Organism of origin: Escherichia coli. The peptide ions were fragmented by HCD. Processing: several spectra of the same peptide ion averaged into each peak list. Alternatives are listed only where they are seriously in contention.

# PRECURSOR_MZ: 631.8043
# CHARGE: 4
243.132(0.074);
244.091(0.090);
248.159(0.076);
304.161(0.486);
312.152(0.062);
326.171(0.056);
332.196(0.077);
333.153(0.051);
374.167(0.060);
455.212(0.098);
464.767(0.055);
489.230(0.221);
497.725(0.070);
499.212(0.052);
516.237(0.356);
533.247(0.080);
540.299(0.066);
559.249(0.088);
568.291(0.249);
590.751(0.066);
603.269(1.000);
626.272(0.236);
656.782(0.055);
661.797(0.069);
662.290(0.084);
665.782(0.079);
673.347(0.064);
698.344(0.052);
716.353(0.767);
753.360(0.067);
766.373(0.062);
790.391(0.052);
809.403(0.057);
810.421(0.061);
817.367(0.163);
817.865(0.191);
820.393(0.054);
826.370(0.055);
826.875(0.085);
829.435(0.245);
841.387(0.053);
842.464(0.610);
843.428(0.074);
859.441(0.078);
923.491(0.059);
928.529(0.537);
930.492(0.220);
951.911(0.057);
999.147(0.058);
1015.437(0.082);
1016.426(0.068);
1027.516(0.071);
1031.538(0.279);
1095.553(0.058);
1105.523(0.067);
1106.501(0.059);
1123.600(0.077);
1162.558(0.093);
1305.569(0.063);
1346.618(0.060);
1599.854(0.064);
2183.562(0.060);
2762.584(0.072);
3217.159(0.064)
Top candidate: AFLPIYDFSYEM[+15.9949]TTLLSPDER (confidence 0.98)
PTMs: oxidation on M12 | Explained intensity: 43% | Bond coverage: 9 of 20 | Order not fixed by the main ion series: A1-L3, P4-E11, P18-D19, E20-R21
Marked peaks: 304.161: y2; 332.196: b3; 489.230: int(PIYD); 499.212: y4-NH3; 516.237: y4; 603.269: y5; 698.344: y6-H2O; 716.353: y6; 829.435: y7; 930.492: y8; 1031.538: y9; 1346.618: b11